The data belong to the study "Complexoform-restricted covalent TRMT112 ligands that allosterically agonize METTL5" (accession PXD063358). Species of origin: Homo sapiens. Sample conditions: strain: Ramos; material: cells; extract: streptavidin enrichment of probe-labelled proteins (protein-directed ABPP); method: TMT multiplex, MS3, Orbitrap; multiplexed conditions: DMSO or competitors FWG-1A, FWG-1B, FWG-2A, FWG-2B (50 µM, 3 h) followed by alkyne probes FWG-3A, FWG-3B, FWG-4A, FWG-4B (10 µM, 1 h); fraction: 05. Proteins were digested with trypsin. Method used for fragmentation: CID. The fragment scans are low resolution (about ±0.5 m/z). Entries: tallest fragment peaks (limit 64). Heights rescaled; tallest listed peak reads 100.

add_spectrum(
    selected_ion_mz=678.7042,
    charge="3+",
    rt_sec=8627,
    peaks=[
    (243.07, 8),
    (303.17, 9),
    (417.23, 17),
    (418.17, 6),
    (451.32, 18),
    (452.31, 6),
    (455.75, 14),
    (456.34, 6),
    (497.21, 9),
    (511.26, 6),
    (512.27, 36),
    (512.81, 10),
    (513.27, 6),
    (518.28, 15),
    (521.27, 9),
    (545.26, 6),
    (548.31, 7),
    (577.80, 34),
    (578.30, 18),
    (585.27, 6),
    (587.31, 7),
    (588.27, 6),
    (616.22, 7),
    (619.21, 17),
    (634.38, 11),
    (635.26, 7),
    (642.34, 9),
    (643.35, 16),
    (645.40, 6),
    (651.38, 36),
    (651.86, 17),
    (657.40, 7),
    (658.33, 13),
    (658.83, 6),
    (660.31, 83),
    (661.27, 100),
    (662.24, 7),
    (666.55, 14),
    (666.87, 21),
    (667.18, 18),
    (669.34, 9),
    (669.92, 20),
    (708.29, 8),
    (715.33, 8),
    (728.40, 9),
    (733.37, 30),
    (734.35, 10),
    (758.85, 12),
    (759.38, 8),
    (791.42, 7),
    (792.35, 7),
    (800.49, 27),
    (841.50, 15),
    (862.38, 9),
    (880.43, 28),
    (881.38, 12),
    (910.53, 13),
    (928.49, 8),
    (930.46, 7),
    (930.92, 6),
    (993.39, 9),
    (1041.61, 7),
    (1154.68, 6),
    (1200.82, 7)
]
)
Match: (+304.21)-LYFISLLM(+15.99)GGTTNQR (prob. 0.99)
Monoisotopic mass: 2033.0940 Da
Precursor error: -1.6 ppm
Explained intensity: 36%
Bond coverage: 11 of 14
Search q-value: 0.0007
Protein's organism: Homo sapiens
Measured neutral mass: 2033.091 Da
Peak annotations:
303.17  y2
417.23  y3
497.21  y9++
518.28  y4
577.80  b7++
619.21  y5
642.34  b8-H2O++
651.38  b8++
658.33  y6-H2O
715.33  y7-H2O
728.40  b3
733.37  y7
734.35  y7 13C
758.85  b11++
841.50  b4
862.38  y8-H2O
880.43  y8
881.38  y8 13C
910.53  b5-H2O
928.49  b5
930.46  b14++
993.39  y9
1041.61  b6
1154.68  b7